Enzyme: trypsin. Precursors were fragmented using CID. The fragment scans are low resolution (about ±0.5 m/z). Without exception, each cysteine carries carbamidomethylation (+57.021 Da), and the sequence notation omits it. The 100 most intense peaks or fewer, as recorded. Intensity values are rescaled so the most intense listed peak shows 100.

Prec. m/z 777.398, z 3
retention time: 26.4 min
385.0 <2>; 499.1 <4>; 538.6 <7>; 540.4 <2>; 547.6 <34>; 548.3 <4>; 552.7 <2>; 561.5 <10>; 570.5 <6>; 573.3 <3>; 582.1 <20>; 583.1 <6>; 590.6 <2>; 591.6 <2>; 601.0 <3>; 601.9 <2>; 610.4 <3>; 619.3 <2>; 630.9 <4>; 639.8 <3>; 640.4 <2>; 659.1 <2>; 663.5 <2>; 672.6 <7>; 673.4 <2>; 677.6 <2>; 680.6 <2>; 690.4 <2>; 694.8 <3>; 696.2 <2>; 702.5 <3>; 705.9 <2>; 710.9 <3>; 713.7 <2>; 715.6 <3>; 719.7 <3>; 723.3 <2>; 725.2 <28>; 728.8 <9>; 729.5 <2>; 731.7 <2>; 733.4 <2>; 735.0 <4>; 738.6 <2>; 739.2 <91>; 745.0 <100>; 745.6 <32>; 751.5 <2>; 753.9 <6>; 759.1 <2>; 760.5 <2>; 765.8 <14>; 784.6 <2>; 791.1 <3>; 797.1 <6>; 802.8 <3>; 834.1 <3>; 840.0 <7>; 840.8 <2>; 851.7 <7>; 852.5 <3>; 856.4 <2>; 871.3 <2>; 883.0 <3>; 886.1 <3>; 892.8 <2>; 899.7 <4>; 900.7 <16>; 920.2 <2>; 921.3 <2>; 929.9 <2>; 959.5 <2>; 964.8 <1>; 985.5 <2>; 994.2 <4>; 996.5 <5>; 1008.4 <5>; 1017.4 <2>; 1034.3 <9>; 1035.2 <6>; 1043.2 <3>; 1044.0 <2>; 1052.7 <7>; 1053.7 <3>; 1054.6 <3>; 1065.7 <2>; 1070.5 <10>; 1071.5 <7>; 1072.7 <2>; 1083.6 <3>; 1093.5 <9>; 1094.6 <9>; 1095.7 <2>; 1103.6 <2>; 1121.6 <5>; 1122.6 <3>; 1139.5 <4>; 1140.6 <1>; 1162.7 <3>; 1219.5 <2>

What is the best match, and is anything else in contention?
EADSKPVSQKS(ph)PPPAEKVEVK (90%)

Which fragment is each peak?
547.6	y10++
570.5	b11-H3PO4++
582.1	y11-H3PO4++
630.9	y11++
745.0	parent-H3PO4+++
751.5	b15-H3PO4++
899.7	y8
900.7	y16++
994.2	b19-H3PO4++
996.5	y9
1070.5	b10
1071.5	b10 13C
1093.5	y10
1139.5	b11-H3PO4
1140.6	b11-H3PO4 13C
1162.7	y11-H3PO4

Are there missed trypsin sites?
The sequence shows 2: after K10 and K17.

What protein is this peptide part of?
BAG family molecular chaperone regulator 3 (Bag3, Q9JLV1), residues 350 to 370.

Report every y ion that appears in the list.
y8, y9, y10, y11 and y16.

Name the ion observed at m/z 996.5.
The ion observed at m/z 996.5 is y9. It represents the last 9 residues (PPAEKVEVK), charge 1+.